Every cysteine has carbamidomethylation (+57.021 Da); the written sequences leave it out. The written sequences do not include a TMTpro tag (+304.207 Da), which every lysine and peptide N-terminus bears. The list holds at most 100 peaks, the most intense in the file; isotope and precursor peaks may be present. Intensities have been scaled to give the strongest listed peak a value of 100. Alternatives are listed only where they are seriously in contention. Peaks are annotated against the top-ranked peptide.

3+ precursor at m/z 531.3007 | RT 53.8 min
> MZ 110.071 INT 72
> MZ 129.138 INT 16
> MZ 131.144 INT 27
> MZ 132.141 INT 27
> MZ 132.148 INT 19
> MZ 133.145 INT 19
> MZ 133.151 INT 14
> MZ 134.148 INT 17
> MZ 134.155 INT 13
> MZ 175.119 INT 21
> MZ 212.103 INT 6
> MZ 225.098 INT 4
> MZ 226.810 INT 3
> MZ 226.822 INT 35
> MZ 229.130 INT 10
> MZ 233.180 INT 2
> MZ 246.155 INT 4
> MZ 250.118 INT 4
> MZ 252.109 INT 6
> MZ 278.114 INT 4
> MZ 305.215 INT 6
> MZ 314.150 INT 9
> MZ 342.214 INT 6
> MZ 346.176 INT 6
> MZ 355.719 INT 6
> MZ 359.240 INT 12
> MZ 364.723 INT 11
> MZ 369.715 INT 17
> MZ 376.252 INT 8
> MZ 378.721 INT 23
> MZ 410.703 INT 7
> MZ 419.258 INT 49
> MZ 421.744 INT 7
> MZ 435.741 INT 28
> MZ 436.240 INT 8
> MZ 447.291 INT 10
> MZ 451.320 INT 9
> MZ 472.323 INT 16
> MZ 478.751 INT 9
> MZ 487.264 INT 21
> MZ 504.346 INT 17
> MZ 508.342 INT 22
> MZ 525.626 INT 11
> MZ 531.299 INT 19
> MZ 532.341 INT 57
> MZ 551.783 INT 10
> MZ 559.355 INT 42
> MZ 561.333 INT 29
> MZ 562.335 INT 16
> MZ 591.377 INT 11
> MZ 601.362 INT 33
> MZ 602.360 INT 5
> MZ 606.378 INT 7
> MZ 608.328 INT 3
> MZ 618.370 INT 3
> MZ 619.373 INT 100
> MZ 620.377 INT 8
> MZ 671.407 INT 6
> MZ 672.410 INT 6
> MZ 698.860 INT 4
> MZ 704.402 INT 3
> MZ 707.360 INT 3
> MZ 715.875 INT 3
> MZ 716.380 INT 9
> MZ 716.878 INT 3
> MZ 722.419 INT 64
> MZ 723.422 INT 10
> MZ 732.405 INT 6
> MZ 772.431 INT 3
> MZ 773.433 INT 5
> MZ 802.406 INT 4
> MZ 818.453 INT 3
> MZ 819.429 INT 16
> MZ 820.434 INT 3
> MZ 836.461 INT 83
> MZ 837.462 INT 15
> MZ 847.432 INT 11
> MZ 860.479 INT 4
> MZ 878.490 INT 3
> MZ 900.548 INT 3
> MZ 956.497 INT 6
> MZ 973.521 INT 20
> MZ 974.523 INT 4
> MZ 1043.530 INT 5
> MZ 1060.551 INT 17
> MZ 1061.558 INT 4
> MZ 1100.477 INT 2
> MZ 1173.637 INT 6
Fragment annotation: 619.373: b_3 | 836.461: y_7 | 110.071: imm H | 722.419: y_6 | 419.258: b_1 | 559.355: y_5 | 601.362: b_3-H2O | 435.741: b_5++ | 131.144: reporter | 132.141: reporter | 378.721: b_4++ | 487.264: y_8++ | 175.119: y_1 | 973.521: y_8 | 133.145: reporter | 531.299: precursor+++ | 132.148: reporter | 504.346: a_2 | 134.148: reporter | 369.715: b_4-H2O++ | 1060.551: y_9 | 129.138: reporter | 472.323: y_4 | 819.429: y_7-NH3 | 837.462: y_7 iso1 | 133.151: reporter | 134.155: reporter | 359.240: y_3 | 525.626: precursor-NH3+++ | 591.377: a_3 | 551.783: b_7-H2O++ | 229.130: y_2-NH3 | 723.422: y_6 iso1 | 478.751: y_8-NH3++ | 620.377: b_3 iso1 | 436.240: b_5++ iso1 | 342.214: y_3-NH3 | 305.215: whole tag | 1173.637: y_10 | 956.497: y_8-NH3 | 252.109: HN internal | 1043.530: y_9-NH3 | 602.360: b_3-H2O iso1 | 1061.558: y_9 iso1 | 225.098: SH internal | 246.155: y_2 | 974.523: y_8 iso1 | 250.118: NY-CO internal | 278.114: NY internal | 608.328: b_8-H2O++ | 820.434: y_7-NH3 iso1 | 818.453: y_7-H2O | 704.402: y_6-H2O
Proposed sequence: NLSHNYSLLAR, very strong, 99%
Modified residues: only the fixed ones
Theoretical neutral mass: 1590.8803 Da
Measured neutral mass: 1590.880 Da

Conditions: Enzyme used for proteolysis: trypsin. Mass spectrometer: Orbitrap Fusion Lumos.